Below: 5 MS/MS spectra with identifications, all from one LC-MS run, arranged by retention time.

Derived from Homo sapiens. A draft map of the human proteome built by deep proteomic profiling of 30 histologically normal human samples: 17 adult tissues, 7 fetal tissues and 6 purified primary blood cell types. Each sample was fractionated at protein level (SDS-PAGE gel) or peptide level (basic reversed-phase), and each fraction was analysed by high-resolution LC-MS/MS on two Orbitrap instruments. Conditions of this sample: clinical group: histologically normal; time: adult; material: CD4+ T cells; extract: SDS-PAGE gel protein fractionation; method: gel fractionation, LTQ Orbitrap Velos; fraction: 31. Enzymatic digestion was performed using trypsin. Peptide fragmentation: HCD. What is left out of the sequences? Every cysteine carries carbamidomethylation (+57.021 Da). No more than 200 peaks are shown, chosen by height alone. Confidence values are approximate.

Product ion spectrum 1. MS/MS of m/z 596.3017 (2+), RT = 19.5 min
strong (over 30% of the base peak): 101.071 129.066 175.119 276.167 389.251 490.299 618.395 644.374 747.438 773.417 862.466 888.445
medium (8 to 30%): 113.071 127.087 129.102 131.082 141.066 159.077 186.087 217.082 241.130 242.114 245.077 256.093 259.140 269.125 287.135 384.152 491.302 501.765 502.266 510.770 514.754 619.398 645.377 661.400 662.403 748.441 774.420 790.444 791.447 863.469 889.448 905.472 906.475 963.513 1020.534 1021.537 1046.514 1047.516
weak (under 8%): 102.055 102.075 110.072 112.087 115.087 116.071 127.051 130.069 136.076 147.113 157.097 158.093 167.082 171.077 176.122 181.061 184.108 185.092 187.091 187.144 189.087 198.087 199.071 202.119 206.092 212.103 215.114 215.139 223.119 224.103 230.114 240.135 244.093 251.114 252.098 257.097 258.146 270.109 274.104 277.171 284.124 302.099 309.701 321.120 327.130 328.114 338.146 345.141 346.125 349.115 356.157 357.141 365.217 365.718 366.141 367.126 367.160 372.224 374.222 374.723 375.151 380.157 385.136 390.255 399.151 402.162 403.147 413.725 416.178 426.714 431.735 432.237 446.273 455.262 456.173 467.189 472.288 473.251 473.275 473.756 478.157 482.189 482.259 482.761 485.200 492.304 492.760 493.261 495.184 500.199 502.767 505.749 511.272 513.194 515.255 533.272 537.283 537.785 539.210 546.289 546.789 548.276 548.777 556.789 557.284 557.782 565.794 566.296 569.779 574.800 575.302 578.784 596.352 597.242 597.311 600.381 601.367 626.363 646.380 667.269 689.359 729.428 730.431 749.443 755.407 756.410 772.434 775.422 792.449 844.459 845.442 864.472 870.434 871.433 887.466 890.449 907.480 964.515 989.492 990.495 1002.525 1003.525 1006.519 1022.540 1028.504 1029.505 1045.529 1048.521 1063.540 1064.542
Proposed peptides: {"[Carbamyl]-GAGTDEKTLTR": 0.98}
Mods: carbamylation on the N-terminus
Neutral mass: 1190.589 Da
Residues whose order the peaks leave open: none
Fragment matches: 102.055 (immonium E), 112.087 (immonium R-NH3), 158.093 (y1-NH3), 175.119 (y1), 176.122 (y1 M+1), 212.103 (internal AGT-H2O), 230.114 (internal AGT), 256.093 (internal GTD-H2O), 257.097 (internal GTD-H2O M+1), 259.140 (y2-NH3), 274.104 (internal GTD), 276.167 (y2), 277.171 (y2 M+1), 309.701 (y5++), 328.114 (internal TDE-H2O), 345.141 (internal AGTD), 346.125 (internal TDE), 365.217 (y6-H2O++), 365.718 (y6-H2O++ M+1), 372.224 (y3-NH3), 374.222 (y6++), 374.723 (y6++ M+1), 389.251 (y3), 390.255 (y3 M+1), 403.147 (internal GTDE), 431.735 (y7++), 432.237 (y7++ M+1), 472.288 (y4-H2O), 473.251 (y8-H2O++), 473.275 (y4-NH3), 473.756 (y8-H2O++ M+1), 482.259 (y8++), 482.761 (y8++ M+1), 490.299 (y4), 491.302 (y4 M+1), 492.304 (y4 M+2), 501.765 (y9-H2O++), 502.266 (y9-H2O++ M+1), 502.767 (y9-H2O++ M+2), 510.770 (y9++), 511.272 (y9++ M+1), 537.283 (y10-H2O++), 537.785 (y10-H2O++ M+1), 546.289 (y10++), 546.789 (y10++ M+1), 600.381 (y5-H2O), 601.367 (y5-NH3), 618.395 (y5), 619.398 (y5 M+1), 729.428 (y6-H2O), 730.431 (y6-H2O M+1), 747.438 (y6), 748.441 (y6 M+1), 749.443 (y6 M+2), 844.459 (y7-H2O), 845.442 (y7-NH3), 862.466 (y7), 863.469 (y7 M+1), 864.472 (y7 M+2), 963.513 (y8), 964.515 (y8 M+1), 1002.525 (y9-H2O), 1003.525 (y9-H2O M+1), 1020.534 (y9), 1021.537 (y9 M+1), 1022.540 (y9 M+2)

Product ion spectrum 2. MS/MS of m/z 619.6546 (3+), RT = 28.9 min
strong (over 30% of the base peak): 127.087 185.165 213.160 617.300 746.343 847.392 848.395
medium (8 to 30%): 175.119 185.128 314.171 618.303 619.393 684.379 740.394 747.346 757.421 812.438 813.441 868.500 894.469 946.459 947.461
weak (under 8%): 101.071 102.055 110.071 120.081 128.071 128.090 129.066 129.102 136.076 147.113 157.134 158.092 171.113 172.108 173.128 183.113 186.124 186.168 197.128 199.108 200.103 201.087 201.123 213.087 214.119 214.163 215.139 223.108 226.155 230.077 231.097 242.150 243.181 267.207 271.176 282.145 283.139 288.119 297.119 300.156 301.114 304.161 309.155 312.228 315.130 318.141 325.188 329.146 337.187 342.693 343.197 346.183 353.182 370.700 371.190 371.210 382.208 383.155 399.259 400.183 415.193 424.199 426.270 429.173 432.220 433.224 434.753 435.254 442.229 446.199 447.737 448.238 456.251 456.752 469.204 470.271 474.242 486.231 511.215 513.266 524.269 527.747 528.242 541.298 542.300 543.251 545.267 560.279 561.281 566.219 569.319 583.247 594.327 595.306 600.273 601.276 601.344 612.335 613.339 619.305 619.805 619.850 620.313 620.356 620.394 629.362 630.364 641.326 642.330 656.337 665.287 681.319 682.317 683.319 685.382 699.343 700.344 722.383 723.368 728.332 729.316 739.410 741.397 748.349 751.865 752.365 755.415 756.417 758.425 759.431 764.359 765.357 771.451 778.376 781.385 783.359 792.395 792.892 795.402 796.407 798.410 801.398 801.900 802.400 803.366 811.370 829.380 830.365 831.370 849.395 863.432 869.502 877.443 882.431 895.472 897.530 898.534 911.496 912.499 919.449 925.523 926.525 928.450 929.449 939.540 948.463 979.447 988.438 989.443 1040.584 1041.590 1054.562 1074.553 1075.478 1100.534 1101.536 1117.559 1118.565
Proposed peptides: {"VLVNDAQK[Carbamyl]VTEGQQER": 0.99}
Mods: carbamylation on K8
Neutral mass: 1855.942 Da
Residues whose order the peaks leave open: V1-L2
Fragment matches: 101.071 (immonium Q), 102.055 (immonium E), 158.092 (y1-NH3), 172.108 (internal AQ-CO), 173.128 (internal VT-CO), 175.119 (y1), 183.113 (internal VT-H2O), 185.165 (a2), 186.124 (internal VN-CO), 186.168 (a2 M+1), 200.103 (internal AQ), 201.123 (internal VT), 213.087 (internal TE-H2O), 213.160 (b2), 214.119 (internal VN), 214.163 (b2 M+1), 230.077 (internal ND), 231.097 (internal TE), 243.181 (internal K[Carbamyl]V-CO), 271.176 (internal K[Carbamyl]V), 288.119 (internal TEG), 301.114 (internal NDA), 304.161 (y2), 309.155 (y5++), 312.228 (b3), 315.130 (internal DAQ), 329.146 (internal VND), 400.183 (internal VNDA), 415.193 (y3-NH3), 424.199 (y7++), 426.270 (b4), 429.173 (internal NDAQ), 432.220 (y3), 433.224 (y3 M+1), 442.229 (internal LVND), 447.737 (b8-NH3++), 448.238 (b8-NH3++ M+1), 456.251 (b8++), 456.752 (b8++ M+1), 470.271 (internal AQK[Carbamyl]V), 486.231 (internal DAQK[Carbamyl]), 524.269 (b5-NH3), 541.298 (b5), 542.300 (b5 M+1), 543.251 (y4-NH3), 560.279 (y4), 561.281 (y4 M+1), 594.327 (b6-H2O), 595.306 (b6-NH3), 600.273 (y5-NH3), 601.276 (y5-NH3 M+1), 612.335 (b6), 613.339 (b6 M+1), 617.300 (y5), 618.303 (y5 M+1), 619.305 (y5 M+2), 722.383 (b7-H2O), 723.368 (b7-NH3), 728.332 (y6-H2O), 729.316 (y6-NH3), 740.394 (b7), 741.397 (b7 M+1), 746.343 (y6), 747.346 (y6 M+1), 748.349 (y6 M+2), 764.359 (y13-H2O++), 829.380 (y7-H2O), 830.365 (y7-NH3), 831.370 (y7-NH3 M+1), 847.392 (y7), 848.395 (y7 M+1), 849.395 (y7 M+2), 894.469 (b8-NH3), 895.472 (b8-NH3 M+1), 911.496 (b8), 912.499 (b8 M+1), 928.450 (y8-H2O), 929.449 (y8-H2O M+1), 946.459 (y8), 947.461 (y8 M+1), 948.463 (y8 M+2), 1100.534 (y9-NH3), 1101.536 (y9-NH3 M+1), 1117.559 (y9), 1118.565 (y9 M+1)

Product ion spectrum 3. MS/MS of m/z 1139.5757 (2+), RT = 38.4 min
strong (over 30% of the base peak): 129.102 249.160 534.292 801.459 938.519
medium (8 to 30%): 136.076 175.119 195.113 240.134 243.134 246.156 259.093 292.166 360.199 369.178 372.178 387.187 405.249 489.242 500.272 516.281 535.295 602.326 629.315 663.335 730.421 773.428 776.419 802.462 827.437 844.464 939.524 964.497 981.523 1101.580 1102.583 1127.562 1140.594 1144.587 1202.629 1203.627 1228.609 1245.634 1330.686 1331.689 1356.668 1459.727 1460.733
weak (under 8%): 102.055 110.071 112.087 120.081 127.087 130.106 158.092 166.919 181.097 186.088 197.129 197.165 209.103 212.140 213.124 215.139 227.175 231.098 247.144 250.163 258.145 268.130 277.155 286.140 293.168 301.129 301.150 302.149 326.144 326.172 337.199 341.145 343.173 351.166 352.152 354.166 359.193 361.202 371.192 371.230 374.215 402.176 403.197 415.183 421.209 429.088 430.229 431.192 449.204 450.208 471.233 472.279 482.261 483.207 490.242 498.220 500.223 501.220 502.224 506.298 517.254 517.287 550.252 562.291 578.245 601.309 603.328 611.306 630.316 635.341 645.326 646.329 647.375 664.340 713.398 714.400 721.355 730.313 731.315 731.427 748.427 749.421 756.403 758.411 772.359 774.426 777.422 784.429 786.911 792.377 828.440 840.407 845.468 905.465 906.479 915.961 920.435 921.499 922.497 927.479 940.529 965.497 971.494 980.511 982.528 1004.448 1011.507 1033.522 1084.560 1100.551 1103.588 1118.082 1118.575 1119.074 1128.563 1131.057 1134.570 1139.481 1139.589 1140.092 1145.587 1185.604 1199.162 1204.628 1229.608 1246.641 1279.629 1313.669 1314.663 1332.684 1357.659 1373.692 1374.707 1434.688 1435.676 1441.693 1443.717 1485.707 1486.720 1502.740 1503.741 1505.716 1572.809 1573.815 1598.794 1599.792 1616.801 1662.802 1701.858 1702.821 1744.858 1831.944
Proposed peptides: {"LYKEELEQTYHAK[Carbamyl]LENAR": 0.99}
Mods: carbamylation on K13
Neutral mass: 2277.137 Da
Residues whose order the peaks leave open: L1-Y2
Fragment matches: 102.055 (immonium E), 110.071 (immonium H), 112.087 (immonium R-NH3), 136.076 (immonium Y), 158.092 (y1-NH3), 175.119 (y1), 186.088 (internal NA), 209.103 (internal HA), 215.139 (internal EL-CO), 231.098 (internal EE-CO), 240.134 (internal KE-H2O), 243.134 (internal EL), 246.156 (y2), 249.160 (a2), 250.163 (a2 M+1), 258.145 (internal KE), 259.093 (internal EE), 277.155 (b2), 292.166 (internal YK), 293.168 (internal YK M+1), 301.129 (internal YH), 343.173 (y3-NH3), 354.166 (internal EEL-H2O), 360.199 (y3), 361.202 (y3 M+1), 369.178 (internal KEE-H2O), 371.192 (internal LEQ), 372.178 (internal EEL), 387.187 (internal KEE), 402.176 (internal TYH), 403.197 (internal YKE-H2O), 405.249 (b3), 421.209 (internal YKE), 471.233 (y4-H2O), 489.242 (y4), 490.242 (y4 M+1), 500.272 (internal KEEL), 501.220 (internal EELE), 502.224 (internal EELE M+1), 506.298 (a4), 516.281 (b4-H2O), 517.287 (b4-H2O M+1), 534.292 (b4), 535.295 (b4 M+1), 550.252 (internal YKEE), 602.326 (y5), 603.328 (y5 M+1), 635.341 (a5), 645.326 (b5-H2O), 646.329 (b5-H2O M+1), 663.335 (b5), 664.340 (b5 M+1), 748.427 (a6), 756.403 (y6-NH3), 758.411 (b6-H2O), 773.428 (y6), 774.426 (y6 M+1), 776.419 (b6), 777.422 (b6 M+1), 827.437 (y7-NH3), 828.440 (y7-NH3 M+1), 844.464 (y7), 845.468 (y7 M+1), 905.465 (b7), 964.497 (y8-NH3), 965.497 (y8-NH3 M+1), 981.523 (y8), 982.528 (y8 M+1), 1033.522 (b8), 1127.562 (y9-NH3), 1128.563 (y9-NH3 M+1), 1131.057 (precursor-NH3++), 1134.570 (b9), 1144.587 (y9), 1145.587 (y9 M+1), 1228.609 (y10-NH3), 1229.608 (y10-NH3 M+1), 1245.634 (y10), 1246.641 (y10 M+1), 1279.629 (b10-H2O), 1356.668 (y11-NH3), 1373.692 (y11), 1374.707 (y11 M+1), 1434.688 (b11), 1485.707 (y12-NH3), 1486.720 (y12-NH3 M+1), 1502.740 (y12), 1503.741 (y12 M+1), 1505.716 (b12), 1598.794 (y13-NH3), 1599.792 (y13-NH3 M+1), 1744.858 (y14)

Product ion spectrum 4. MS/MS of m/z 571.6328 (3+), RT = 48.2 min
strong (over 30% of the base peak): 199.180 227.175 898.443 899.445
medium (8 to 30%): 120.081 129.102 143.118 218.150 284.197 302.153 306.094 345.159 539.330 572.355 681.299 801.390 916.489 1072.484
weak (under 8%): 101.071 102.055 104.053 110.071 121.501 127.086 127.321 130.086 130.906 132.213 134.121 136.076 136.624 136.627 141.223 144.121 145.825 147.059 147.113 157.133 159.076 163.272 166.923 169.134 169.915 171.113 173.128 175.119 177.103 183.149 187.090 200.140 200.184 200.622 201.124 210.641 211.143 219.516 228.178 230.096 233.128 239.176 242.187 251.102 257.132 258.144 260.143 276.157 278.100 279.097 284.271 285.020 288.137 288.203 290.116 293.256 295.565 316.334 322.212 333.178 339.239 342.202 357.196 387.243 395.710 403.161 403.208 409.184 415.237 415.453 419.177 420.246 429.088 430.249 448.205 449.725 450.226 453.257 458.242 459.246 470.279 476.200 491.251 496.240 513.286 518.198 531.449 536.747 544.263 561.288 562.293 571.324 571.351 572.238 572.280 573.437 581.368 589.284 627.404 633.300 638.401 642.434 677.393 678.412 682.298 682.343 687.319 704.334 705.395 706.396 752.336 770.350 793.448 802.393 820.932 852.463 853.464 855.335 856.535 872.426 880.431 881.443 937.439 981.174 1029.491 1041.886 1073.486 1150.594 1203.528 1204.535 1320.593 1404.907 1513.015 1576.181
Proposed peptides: {"[Carbamyl]-LILGLMMPPAHYDAK": 0.99}
Mods: carbamylation on the N-terminus
Neutral mass: 1711.877 Da
Residues whose order the peaks leave open: L1-M6
Fragment matches: 104.053 (immonium M), 110.071 (immonium H), 129.102 (a1), 130.086 (y1-NH3), 136.076 (immonium Y), 147.113 (y1), 200.140 (y2-H2O), 201.124 (y2-NH3), 218.150 (y2), 242.187 (a2), 284.197 (internal ILG), 302.153 (internal GLM), 333.178 (y3), 403.208 (internal PPAH), 415.237 (internal LGLM), 449.725 (y8++), 450.226 (y8++ M+1), 496.240 (y4), 633.300 (y5), 681.299 (internal PPAHYD), 682.298 (internal PPAHYD M+1), 704.334 (y6), 801.390 (y7), 802.393 (y7 M+1), 880.431 (y8-H2O), 898.443 (y8), 899.445 (y8 M+1), 1029.491 (y9)

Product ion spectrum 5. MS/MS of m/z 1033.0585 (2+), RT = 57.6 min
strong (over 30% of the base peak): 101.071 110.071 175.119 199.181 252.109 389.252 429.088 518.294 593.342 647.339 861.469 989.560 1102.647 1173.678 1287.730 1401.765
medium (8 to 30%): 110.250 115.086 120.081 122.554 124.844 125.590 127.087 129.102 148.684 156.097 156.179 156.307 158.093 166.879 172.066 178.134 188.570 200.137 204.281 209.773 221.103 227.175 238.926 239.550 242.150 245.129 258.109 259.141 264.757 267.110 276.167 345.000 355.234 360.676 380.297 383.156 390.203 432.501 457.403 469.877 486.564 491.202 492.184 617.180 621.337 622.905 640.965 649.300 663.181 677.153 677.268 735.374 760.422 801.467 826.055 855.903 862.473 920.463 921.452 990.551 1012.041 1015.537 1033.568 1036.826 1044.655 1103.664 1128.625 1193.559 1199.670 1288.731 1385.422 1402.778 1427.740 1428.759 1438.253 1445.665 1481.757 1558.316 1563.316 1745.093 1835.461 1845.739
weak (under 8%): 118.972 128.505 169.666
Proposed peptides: {"[Carbamyl]-LLQEHNNALKTIEELTR": 0.99}
Mods: carbamylation on the N-terminus
Neutral mass: 2064.102 Da
Residues whose order the peaks leave open: L1-H5
Fragment matches: 101.071 (immonium Q), 110.071 (immonium H), 129.102 (a1), 158.093 (y1-NH3), 175.119 (y1), 259.141 (y2-NH3), 276.167 (y2), 389.252 (y3), 518.294 (y4), 647.339 (y5), 760.422 (y6), 861.469 (y7), 862.473 (y7 M+1), 989.560 (y8), 1102.647 (y9), 1173.678 (y10), 1287.730 (y11), 1288.731 (y11 M+1), 1401.765 (y12), 1402.778 (y12 M+1)